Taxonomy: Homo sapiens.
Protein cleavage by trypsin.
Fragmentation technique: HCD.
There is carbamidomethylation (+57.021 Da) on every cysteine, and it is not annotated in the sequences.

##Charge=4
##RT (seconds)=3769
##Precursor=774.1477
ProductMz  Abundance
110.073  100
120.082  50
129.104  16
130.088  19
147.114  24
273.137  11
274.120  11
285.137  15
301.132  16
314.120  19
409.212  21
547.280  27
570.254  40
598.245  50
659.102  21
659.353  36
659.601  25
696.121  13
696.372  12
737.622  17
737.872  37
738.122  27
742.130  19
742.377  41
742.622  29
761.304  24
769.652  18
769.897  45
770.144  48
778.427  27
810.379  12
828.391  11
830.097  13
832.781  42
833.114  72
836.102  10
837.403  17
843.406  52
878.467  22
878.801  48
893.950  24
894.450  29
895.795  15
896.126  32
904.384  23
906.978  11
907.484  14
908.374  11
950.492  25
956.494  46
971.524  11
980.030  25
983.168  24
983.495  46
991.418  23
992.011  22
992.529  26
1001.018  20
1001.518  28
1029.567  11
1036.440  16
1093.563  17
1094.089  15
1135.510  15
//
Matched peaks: 147.114 is y1 +K, 409.212 is y3 +FD, 843.406 is y6 +YRD, 956.494 is y7 +L, 1093.563 is y8 +H, 547.280 is y8²⁺, 980.030 is y16²⁺, 1029.567 is y17²⁺ +V, 778.427 is y19³⁺ +FQ, 832.781 is y20³⁺ +Y, 878.467 is y21³⁺ +H, 314.120 is b3 +[-17.0265]-QAM, 598.245 is b5 +FH, 908.374 is b7 +YF, 1036.440 is b8 +Q, 1135.510 is b9 +V, 837.403 is b14²⁺, 893.950 is b15²⁺ +I, 950.492 is b16²⁺ +L, 1001.018 is b17²⁺ +T, 895.795 is b22³⁺, 983.168 is b24³⁺ +FD, 129.104 is y1-H2O, 130.088 is y1-NH3, 971.524 is y16-NH3²⁺, 828.391 is b14-H2O²⁺, 992.011 is b17-H2O²⁺, 570.254 is a5, 769.652 is parent-H2O⁴⁺, 769.897 is parent-NH3⁴⁺, 273.137 is internal HY-CO, 285.137 is internal FH, 301.132 is internal HY, 110.073 is Imm-H, 120.082 is Imm-F, 770.144 is parent-NH3⁴⁺ isotope, 833.114 is y20³⁺ isotope, 878.801 is y21³⁺ isotope, 894.450 is b15²⁺ isotope, 896.126 is b22³⁺ isotope, 983.495 is b24³⁺ isotope, 1001.518 is b17²⁺ isotope
Proposed peptides:
  [-17.0265]-QAMFHYFQVPDRLGILTHLYRDFDK, probability 99%
Modified residues: cyclisation to pyroglutamate on the N-terminus | Formula: C145H209N37O37S | Protein: N-acetyl-D-glucosamine kinase (NAGK, Q9UJ70) | Residues the ladder does not order: Q1-M3, P10-G14, Y20-D22, F23-D24